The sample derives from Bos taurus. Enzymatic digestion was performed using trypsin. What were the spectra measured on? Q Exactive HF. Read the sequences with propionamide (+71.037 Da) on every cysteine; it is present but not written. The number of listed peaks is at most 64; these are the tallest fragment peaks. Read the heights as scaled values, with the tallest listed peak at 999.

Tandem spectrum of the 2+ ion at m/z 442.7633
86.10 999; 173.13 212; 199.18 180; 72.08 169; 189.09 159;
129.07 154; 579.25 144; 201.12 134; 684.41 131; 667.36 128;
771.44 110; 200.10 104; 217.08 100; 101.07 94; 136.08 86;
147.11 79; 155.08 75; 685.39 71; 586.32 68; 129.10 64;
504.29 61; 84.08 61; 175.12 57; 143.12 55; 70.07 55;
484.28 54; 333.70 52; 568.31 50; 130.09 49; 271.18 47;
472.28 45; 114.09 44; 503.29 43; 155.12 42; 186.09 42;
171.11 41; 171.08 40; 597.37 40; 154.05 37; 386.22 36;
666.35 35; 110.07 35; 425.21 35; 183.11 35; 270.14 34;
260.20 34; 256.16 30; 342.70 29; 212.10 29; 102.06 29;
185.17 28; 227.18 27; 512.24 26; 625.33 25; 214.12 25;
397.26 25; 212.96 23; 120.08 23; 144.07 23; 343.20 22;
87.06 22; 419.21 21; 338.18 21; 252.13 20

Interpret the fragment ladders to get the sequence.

The precursor's neutral mass is 883.512 Da, given m/z 442.7633 and charge 2+.

The y series goes from the C-terminus, and its starting value is water plus a proton (19.018):
y1 147.11: +128.09 = K
y2 260.20: +113.09 = L/I
y3 397.26: +137.06 = H
y4 484.28: +87.02 = S
y5 597.37: +113.09 = L/I
y6 684.41: +87.04 = S
y7 771.44: +87.03 = S
Subtract the last y ion from the whole peptide (MH+): 113.08 = L/I

b fragments, read from the N-terminus, starting with one proton (1.007):
b2 201.12: +200.11 = a gap consistent with L/I + S, or T + V
b ion 625.33: +424.21 = an unassigned stretch
The gap from the last b ion to the whole peptide (MH+, less water) is 241.18, which corresponds to a gap consistent with K + L/I

The assignment is LSSLSHLK, and calculation gives its mass as 883.513 Da. Caveat: nothing in these steps tells L from I.

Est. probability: 0.99
Fragment annotation:
- imm K-NH3, 84.08
- imm L/I, 86.10
- imm H, 110.07
- y1-H2O, 129.10
- y1-NH3, 130.09
- y1, 147.11
- a2, 173.13
- b2-H2O, 183.11
- b2, 201.12
- y2, 260.20
- b3-H2O, 270.14
- y6-H2O++, 333.70
- internal LSH, 338.18
- y6++, 342.70
- y7++, 386.22
- y3, 397.26
- internal SLSH, 425.21
- y4, 484.28
- y5, 597.37
- b6, 625.33
- y6, 684.41
- y7, 771.44